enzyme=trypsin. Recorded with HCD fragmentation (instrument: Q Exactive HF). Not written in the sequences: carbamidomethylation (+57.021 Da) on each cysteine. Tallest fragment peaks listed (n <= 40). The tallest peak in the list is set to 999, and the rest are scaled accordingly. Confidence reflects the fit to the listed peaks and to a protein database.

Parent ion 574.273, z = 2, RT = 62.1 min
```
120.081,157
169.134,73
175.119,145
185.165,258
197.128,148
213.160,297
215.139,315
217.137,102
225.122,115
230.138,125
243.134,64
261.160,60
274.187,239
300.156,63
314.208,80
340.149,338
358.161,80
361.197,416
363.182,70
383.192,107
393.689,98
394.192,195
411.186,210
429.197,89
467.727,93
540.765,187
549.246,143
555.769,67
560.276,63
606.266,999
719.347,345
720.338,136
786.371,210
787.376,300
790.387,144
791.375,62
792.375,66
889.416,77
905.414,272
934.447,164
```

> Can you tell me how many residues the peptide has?
Peptide length = 11 residues.

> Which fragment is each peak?
175.119: y1
363.182: y3
549.246: y5
606.266: y6
719.347: y7
790.387: y8
905.414: y9
243.134: b2
358.161: b3
429.197: b4
225.122: b2-18
340.149: b3-18
411.186: b4-18
215.139: a2
300.156: int(LDA)

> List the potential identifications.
{"ELDALGGEMGR": "very strong"}

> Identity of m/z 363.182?
That peak, m/z 363.182, is y3: the last 3 residues (MGR), charge 1+.

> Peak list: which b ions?
b2, b3 and b4.